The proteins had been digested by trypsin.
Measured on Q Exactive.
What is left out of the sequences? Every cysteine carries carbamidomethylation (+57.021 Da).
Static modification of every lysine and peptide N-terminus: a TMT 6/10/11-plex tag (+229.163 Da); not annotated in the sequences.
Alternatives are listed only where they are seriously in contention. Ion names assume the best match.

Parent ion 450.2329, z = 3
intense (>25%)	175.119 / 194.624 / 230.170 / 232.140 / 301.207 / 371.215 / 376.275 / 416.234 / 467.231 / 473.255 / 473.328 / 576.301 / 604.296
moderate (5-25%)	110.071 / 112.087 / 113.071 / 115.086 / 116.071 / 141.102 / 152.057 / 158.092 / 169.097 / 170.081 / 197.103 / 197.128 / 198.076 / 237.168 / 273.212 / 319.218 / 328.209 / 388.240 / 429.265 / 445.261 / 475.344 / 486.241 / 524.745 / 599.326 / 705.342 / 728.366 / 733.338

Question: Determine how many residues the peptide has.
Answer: It has 10 residues.

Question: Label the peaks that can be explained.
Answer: y1 +R (175.119); y3 +GR (388.240); y3^2 (194.624); y8^2 (467.231); y9^2 +N[+0.9840] (524.745); b1 +A (301.207); b2 +N[+0.9840] (416.234); b3 +G (473.255); b4 +M (604.296); b5 +E (733.338); y1-NH3 (158.092); y3-NH3 (371.215); y4-NH3 (486.241); y5-NH3 (599.326); y6-NH3 (728.366); a1 (273.212); a3 (445.261); a4 (576.301); a5 (705.342); R-NH3 immonium (112.087); whole tag (230.170)

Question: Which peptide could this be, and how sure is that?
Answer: AN[+0.9840]GMELDGRR (prob. 99%)

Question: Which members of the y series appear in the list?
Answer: y1, y3, y8 and y9.

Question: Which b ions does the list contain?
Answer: b1, b2, b3, b4 and b5.

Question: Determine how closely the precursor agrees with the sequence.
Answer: The deviation from the calculated m/z of 450.2329 is +0.1 ppm.

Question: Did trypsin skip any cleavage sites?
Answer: 1 found, after R9.